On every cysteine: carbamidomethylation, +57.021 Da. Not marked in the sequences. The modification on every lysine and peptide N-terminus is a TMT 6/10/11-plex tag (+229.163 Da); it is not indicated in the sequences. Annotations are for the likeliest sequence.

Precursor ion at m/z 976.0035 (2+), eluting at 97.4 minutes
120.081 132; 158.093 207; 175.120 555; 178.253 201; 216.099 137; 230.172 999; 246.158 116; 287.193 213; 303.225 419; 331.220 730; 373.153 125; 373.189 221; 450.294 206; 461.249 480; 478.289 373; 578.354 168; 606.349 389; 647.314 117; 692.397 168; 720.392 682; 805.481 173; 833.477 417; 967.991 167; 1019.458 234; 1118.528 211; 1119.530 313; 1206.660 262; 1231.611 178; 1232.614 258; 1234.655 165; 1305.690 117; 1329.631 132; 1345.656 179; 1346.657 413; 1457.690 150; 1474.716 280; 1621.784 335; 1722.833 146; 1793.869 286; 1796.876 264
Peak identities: F immonium at 120.081; y1-NH3 at 158.093; y1 at 175.120; internal-SQ at 216.099; intact tag at 230.172; y2 at 246.158; a1 at 303.225; b1 at 331.220; internal-N[-17.0265]GFA at 373.153; a2 at 450.294; y4 at 461.249; b2 at 478.289; a3 at 578.354; b3 at 606.349; y6 at 647.314; a4 at 692.397; b4 at 720.392; a5 at 805.481; b5 at 833.477; y10 at 1019.458; y11 at 1118.528; y12 at 1231.611; y12+i at 1232.614; y13 at 1345.656
Leading candidate: TFQNLVN[-17.0265]GFAGESQAR
P(correct): 0.70
Neutral mass: 1949.992 Da

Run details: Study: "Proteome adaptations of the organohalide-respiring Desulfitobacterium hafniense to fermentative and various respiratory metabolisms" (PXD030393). The sample under study is from Desulfitobacterium hafniense DCB-2. Conditions of this sample: strain: DCB-2; material: cells; extract: OFF-Gel peptide fraction; fraction: 07. The digesting enzyme was trypsin. The instrument in this experiment was Orbitrap Fusion Lumos; ions were fragmented by HCD.